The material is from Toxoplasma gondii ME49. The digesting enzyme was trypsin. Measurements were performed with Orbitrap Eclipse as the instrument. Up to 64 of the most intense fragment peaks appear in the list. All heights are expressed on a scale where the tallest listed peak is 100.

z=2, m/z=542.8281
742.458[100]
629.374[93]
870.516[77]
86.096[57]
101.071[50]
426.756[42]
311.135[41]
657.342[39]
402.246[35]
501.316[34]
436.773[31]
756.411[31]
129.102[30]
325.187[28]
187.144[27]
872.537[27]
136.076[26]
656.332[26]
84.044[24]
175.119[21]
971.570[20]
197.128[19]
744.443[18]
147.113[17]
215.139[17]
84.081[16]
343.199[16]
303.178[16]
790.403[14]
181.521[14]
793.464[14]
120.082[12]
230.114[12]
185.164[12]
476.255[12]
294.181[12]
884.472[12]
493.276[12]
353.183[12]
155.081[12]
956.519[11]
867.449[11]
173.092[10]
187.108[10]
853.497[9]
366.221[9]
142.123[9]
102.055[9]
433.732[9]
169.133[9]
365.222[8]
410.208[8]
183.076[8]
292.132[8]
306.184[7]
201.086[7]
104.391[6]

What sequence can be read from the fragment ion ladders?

The neutral mass of the precursor (m/z 542.8281, 2+) is 1083.642 Da.

In the y series, reading runs from the C-terminus and begins at water plus a proton (19.018):
y1 175.119: +156.101 = R
y2 303.178: +128.059 = Q
y3 402.246: +99.068 = V
y4 501.316: +99.070 = V
y5 629.374: +128.058 = Q
y6 742.458: +113.084 = L/I
y7 870.516: +128.058 = Q
y8 971.570: +101.054 = T
Last y ion to MH+: 113.08 = L/I

b-ion series, N-terminus onward, starting at 1.007 (a proton):
b2 215.139: +214.132 = possibly L/I + T (order not shown)
b3 343.199: +128.060 = Q

The peptide matched here is LTQLQVVQR; its mass is calculated as 1083.640 Da. The masses do not tell L from I, so that choice is not read from the ladders.

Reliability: 99%
Fragment ions: 84.044 (imm. Q-NH3) | 86.096 (imm. L/I) | 101.071 (imm. Q) | 175.119 (y1) | 187.144 (a2) | 197.128 (b2-H2O) | 215.139 (b2) | 230.114 (int. TQ) | 303.178 (y2) | 325.187 (b3-H2O) | 343.199 (b3) | 402.246 (y3) | 501.316 (y4) | 629.374 (y5) | 742.458 (y6) | 853.497 (y7-NH3) | 870.516 (y7) | 971.570 (y8)